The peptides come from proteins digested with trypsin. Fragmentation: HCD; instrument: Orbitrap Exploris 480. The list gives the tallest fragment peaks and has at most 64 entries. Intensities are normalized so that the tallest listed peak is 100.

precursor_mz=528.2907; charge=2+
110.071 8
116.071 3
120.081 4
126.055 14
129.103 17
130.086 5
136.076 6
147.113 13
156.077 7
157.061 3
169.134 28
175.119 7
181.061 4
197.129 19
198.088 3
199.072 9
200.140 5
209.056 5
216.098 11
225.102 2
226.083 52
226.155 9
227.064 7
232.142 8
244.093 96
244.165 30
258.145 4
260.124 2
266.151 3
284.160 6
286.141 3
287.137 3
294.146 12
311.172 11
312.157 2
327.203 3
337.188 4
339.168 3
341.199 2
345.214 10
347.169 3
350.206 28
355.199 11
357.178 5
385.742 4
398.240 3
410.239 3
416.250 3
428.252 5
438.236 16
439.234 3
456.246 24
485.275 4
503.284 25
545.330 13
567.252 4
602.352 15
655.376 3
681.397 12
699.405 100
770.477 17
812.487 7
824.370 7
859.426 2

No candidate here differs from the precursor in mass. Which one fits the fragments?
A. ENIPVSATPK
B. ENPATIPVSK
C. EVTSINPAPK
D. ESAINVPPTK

Option A, ENIPVSATPK. Matched b and y ions by option: 11 for A, 3 for B, 2 for C and 3 for D.

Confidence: 0.99
Fragment annotation: 699.405 is y7 | 244.093 is b2 | 226.083 is b2-H2O | 244.165 is y2 | 169.134 is PV-CO internal | 350.206 is y7++ | 503.284 is y5 | 456.246 is PVSAT internal | 197.129 is PV internal | 129.103 is y1-H2O | 602.352 is y6 | 147.113 is y1 | 681.397 is y7-H2O | 216.098 is a2 | 355.199 is PVSA internal | 345.214 is y3 | 226.155 is y2-H2O | 227.064 is b2-NH3 | 812.487 is y8 | 284.160 is PVS internal | 130.086 is y1-NH3 | 357.178 is b3 | 258.145 is VSA internal | 485.275 is y5-H2O | 339.168 is b3-H2O | 398.240 is y4-H2O | 266.151 is PVS-H2O internal | 327.203 is y3-H2O | 416.250 is y4 | 260.124 is SAT internal | 341.199 is y7-H2O++